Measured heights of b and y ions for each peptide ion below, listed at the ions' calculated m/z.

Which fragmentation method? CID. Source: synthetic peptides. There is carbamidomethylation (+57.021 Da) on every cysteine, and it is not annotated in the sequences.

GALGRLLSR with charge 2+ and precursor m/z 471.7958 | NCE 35
175.119|75 (y(1))
228.140|4 (b(5)^2+)
242.150|12 (b(3))
262.151|41 (y(2))
299.171|5 (b(4))
322.714|7 (y(5)^2+)
341.224|3 (b(7)^2+)
351.224|15 (y(6)^2+)
375.235|50 (y(3))
407.767|25 (y(7)^2+)
443.285|15 (y(8)^2+)
455.272|59 (b(5))
488.319|100 (y(4))
568.357|18 (b(6))
644.420|2 (y(5))
681.441|84 (b(7))
701.442|7 (y(6))
768.473|91 (b(8))
814.526|6 (y(7))

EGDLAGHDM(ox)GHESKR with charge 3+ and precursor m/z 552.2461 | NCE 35
175.119|7 (y(1))
187.071|1 (b(2))
260.148|1 (y(4)^2+)
302.098|5 (b(3))
303.214|1 (y(2))
328.677|5 (y(5)^2+)
357.188|3 (y(6)^2+)
390.246|10 (y(3))
398.167|3 (b(8)^2+)
415.182|1 (b(4))
430.706|69 (y(7)^2+)
486.219|5 (b(5))
488.219|16 (y(8)^2+)
500.195|1 (b(10)^2+)
519.289|25 (y(4))
543.241|1 (b(6))
556.749|7 (y(9)^2+)
568.725|3 (b(11)^2+)
585.259|100 (y(10)^2+)
620.778|97 (y(11)^2+)
633.246|2 (b(12)^2+)
656.347|2 (y(5))
677.320|21 (y(12)^2+)
680.300|1 (b(7))
713.369|2 (y(6))
734.833|13 (y(13)^2+)
740.810|11 (b(14)^2+)
763.344|5 (y(14)^2+)
795.327|6 (b(8))
860.404|3 (y(7))
942.362|1 (b(9))
975.431|1 (y(8))
999.384|1 (b(10))
1136.443|1 (b(11))
1265.485|1 (b(12))

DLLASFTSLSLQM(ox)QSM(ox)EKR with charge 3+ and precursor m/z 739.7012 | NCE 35
229.118|6 (b(2))
290.150|1 (y(4)^2+)
303.214|1 (y(2))
333.666|1 (y(5)^2+)
342.202|9 (b(3))
397.695|1 (y(6)^2+)
413.239|7 (b(4))
432.257|1 (y(3))
471.213|1 (y(7)^2+)
500.271|3 (b(5))
535.242|2 (y(8)^2+)
579.292|1 (y(4))
591.784|3 (y(9)^2+)
635.300|7 (y(10)^2+)
647.340|3 (b(6))
666.324|1 (y(5))
691.842|3 (y(11)^2+)
748.388|1 (b(7))
785.882|20 (y(13)^2+)
835.420|1 (b(8))
859.416|27 (y(14)^2+)
902.932|70 (y(15)^2+)
938.451|100 (y(16)^2+)
948.504|1 (b(9))
994.993|71 (y(17)^2+)
1021.992|1 (b(18)^2+)
1035.536|1 (b(10))
1051.535|1 (y(18)^2+)
1069.476|1 (y(8))
1148.620|1 (b(11))
1182.561|1 (y(9))
1269.593|1 (y(10))
1276.678|1 (b(12))
1382.677|1 (y(11))
1423.714|1 (b(13))
1551.772|1 (b(14))
1638.804|1 (b(15))

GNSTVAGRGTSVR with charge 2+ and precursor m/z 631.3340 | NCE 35
259.104|4 (b(3))
274.187|5 (y(2))
338.198|2 (y(6)^2+)
360.151|2 (b(4))
361.219|7 (y(3))
366.709|7 (y(7)^2+)
372.193|2 (b(8)^2+)
402.228|8 (y(8)^2+)
451.228|6 (b(10)^2+)
451.762|6 (y(9)^2+)
459.220|4 (b(5))
462.267|7 (y(4))
502.286|15 (y(10)^2+)
519.289|62 (y(5))
530.257|5 (b(6))
544.278|6 (b(12)^2+)
545.802|32 (y(11)^2+)
587.278|16 (b(7))
602.823|10 (y(12)^2+)
675.390|11 (y(6))
732.411|7 (y(7))
743.379|63 (b(8))
800.401|7 (b(9))
803.448|10 (y(8))
901.449|12 (b(10))
902.517|7 (y(9))
988.481|16 (b(11))
1003.564|1 (y(10))
1087.549|100 (b(12))
1090.596|1 (y(11))

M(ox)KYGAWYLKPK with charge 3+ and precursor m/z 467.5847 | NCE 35
147.113|2 (y(1))
186.634|1 (y(3)^2+)
220.104|1 (b(3)^2+)
243.176|6 (y(4)^2+)
244.166|25 (y(2))
276.138|6 (b(2))
284.133|1 (b(5)^2+)
324.708|44 (y(5)^2+)
372.261|33 (y(3))
377.173|35 (b(6)^2+)
417.747|23 (y(6)^2+)
439.201|6 (b(3))
453.266|5 (y(7)^2+)
458.705|29 (b(7)^2+)
481.777|6 (y(8)^2+)
485.345|100 (y(4))
496.222|3 (b(4))
515.247|4 (b(8)^2+)
563.308|54 (y(9)^2+)
567.260|39 (b(5))
579.294|4 (b(9)^2+)
627.356|14 (y(10)^2+)
627.821|14 (b(10)^2+)
648.408|88 (y(5))
753.339|44 (b(6))
834.487|5 (y(6))
905.524|1 (y(7))
916.402|8 (b(7))
962.546|1 (y(8))
1029.486|4 (b(8))
1125.609|1 (y(9))
1157.581|1 (b(9))

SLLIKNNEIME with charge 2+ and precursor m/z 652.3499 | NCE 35
201.123|6 (b(2))
278.197|7 (b(5)^2+)
279.101|42 (y(2))
314.207|18 (b(3))
335.218|1 (b(6)^2+)
392.185|6 (y(3))
392.240|6 (b(7)^2+)
427.292|15 (b(4))
439.208|1 (y(7)^2+)
456.761|3 (b(8)^2+)
495.750|1 (y(8)^2+)
513.303|16 (b(9)^2+)
521.228|4 (y(4))
552.292|34 (y(9)^2+)
555.386|3 (b(5))
578.823|48 (b(10)^2+)
635.271|7 (y(5))
669.429|2 (b(6))
749.313|6 (y(6))
783.472|4 (b(7))
877.408|33 (y(7))
912.515|34 (b(8))
990.492|21 (y(8))
1025.599|100 (b(9))
1103.577|9 (y(9))
1156.639|12 (b(10))

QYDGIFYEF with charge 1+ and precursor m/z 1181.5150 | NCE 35
407.156|2 (b(3))
458.192|3 (y(3))
464.178|1 (b(4))
577.262|16 (b(5))
605.261|19 (y(4))
718.345|2 (y(5))
724.330|25 (b(6))
775.366|7 (y(6))
887.393|41 (b(7))
890.393|15 (y(7))
1016.436|100 (b(8))
1053.456|4 (y(8))

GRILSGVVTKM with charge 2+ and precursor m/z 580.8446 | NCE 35
214.130|1 (b(2))
264.169|1 (b(5)^2+)
278.153|13 (y(2))
289.173|1 (y(5)^2+)
317.683|1 (y(6)^2+)
327.214|1 (b(3))
342.214|1 (b(7)^2+)
361.199|2 (y(7)^2+)
379.201|18 (y(3))
391.748|2 (b(8)^2+)
440.298|5 (b(4))
442.272|12 (b(9)^2+)
474.283|1 (y(9)^2+)
478.269|9 (y(4))
506.319|5 (b(10)^2+)
527.330|5 (b(5))
552.334|5 (y(10)^2+)
584.352|1 (b(6))
634.359|2 (y(6))
683.420|33 (b(7))
721.391|3 (y(7))
782.488|100 (b(8))
834.475|1 (y(8))
883.536|77 (b(9))
947.559|2 (y(9))
1011.631|7 (b(10))